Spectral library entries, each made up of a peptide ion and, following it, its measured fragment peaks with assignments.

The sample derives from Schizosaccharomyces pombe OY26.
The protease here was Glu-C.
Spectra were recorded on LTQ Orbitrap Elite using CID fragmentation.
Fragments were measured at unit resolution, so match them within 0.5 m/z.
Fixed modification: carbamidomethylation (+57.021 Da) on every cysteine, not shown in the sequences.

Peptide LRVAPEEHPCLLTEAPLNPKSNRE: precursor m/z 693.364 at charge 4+
258.0	7	?
325.1	7	?
365.7	23	y6(2+)
371.1	10	?
414.5	9	?
423.0	6	y7(2+)
452.8	6	y12(3+)
466.9	13	?
484.4	6	?
505.2	28	y4
506.2	9	y4 isotope
519.3	7	b5-H2O
528.0	33	y14(3+) or y9(2+)
543.4	9	?
563.6	32	?
595.8	24	b10(2+)
606.5	7	?
613.9	41	y16(3+)
633.4	10	y5
637.9	9	?
638.5	11	?
652.6	41	?
661.5	14	?
666.4	44	b6
667.4	13	b6 isotope
708.5	19	b12(2+)
709.2	10	?
713.5	7	?
730.4	75	y6
731.4	31	y6 isotope
732.3	7	?
734.9	15	y13(2+)
735.7	17	?
750.3	43	?
767.4	7	a7
785.5	6	?
791.7	32	y14(2+)
795.5	27	b7
796.4	10	b7 isotope
801.5	6	y21(3+)
814.7	28	?
823.7	68	b14(2+)
824.8	13	?
827.5	13	y7-NH3
828.5	7	y7-NH3 isotope
844.5	28	y7
845.4	13	y7 isotope
850.3	18	?
858.6	8	?
859.5	100	?
871.9	15	y15(2+)
904.5	10	a8
907.7	8	b16(2+)
911.2	7	?
920.4	49	y16(2+)
932.5	64	b8
933.5	31	b8 isotope
934.5	6	?
957.5	7	y8
964.7	13	?
1021.5	12	b18(2+)
1054.5	21	y9
1055.9	18	?
1125.6	6	y10
Confidence: near certain

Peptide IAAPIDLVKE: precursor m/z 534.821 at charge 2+
157.2	7	a2
185.1	39	b2
211.0	7	?
213.3	14	?
256.1	15	b3
259.1	4	y2-NH3
276.1	19	y2
277.0	5	?
304.1	4	?
326.2	8	?
375.1	5	y3
400.1	5	?
407.3	40	y7(2+)
407.9	6	?
429.0	7	?
437.0	6	?
442.9	82	y8(2+)
446.1	4	?
461.4	11	b9(2+)
467.2	18	?
468.2	6	?
488.4	9	y4
489.3	8	?
519.0	5	?
563.5	4	?
569.0	8	?
580.3	22	?
581.2	8	?
591.3	4	?
599.9	16	?
601.2	8	?
602.3	8	?
603.3	15	y5
604.3	5	y5 isotope
609.4	5	?
617.5	4	?
618.5	4	?
631.7	6	?
639.0	4	?
654.9	5	?
655.5	8	?
663.8	9	?
665.4	4	?
675.5	4	?
678.3	4	?
716.5	7	y6
737.6	14	?
743.4	21	?
744.6	4	?
763.6	4	?
765.6	4	?
793.5	22	b8
794.5	9	b8 isotope
813.5	100	y7
814.5	36	y7 isotope
844.5	15	?
856.5	35	?
857.7	10	?
884.5	60	y8
885.5	29	y8 isotope
921.6	10	b9
922.8	4	?
955.5	16	y9
956.5	8	y9 isotope
Confidence: near certain